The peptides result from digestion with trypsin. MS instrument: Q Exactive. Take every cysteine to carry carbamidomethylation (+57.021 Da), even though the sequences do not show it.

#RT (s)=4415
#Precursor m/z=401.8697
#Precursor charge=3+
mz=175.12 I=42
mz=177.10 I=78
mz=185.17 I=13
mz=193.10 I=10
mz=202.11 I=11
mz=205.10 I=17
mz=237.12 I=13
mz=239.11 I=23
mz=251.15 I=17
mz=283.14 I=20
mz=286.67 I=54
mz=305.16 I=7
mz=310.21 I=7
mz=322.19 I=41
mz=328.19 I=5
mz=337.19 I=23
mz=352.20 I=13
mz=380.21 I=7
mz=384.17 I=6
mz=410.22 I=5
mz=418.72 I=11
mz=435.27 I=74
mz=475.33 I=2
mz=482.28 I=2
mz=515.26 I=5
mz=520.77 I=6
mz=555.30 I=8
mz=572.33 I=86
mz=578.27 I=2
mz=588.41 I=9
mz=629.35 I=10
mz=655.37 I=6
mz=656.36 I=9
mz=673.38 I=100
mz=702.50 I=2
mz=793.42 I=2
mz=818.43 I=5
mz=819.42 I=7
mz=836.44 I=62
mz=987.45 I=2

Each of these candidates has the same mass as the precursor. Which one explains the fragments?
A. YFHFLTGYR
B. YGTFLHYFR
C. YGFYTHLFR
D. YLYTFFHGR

C. Matched b and y ions per candidate: 2 for A, 3 for B, 10 for C and 2 for D.

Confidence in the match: 0.99
Peak identities:
y1: 175.12
y2: 322.19
y3: 435.27
y4: 572.33
y4++: 286.67
y5: 673.38
y5++: 337.19
y6: 836.44
y6++: 418.72
y8++: 520.77
y2-NH3: 305.16
y4-NH3: 555.30
y5-H2O: 655.37
y5-H2O++: 328.19
y6-H2O: 818.43
y6-NH3: 819.42
a2: 193.10
GF-CO internal: 177.10
GF internal: 205.10
TH internal: 239.11
HL internal: 251.15
THL internal: 352.20
YTHL internal: 515.26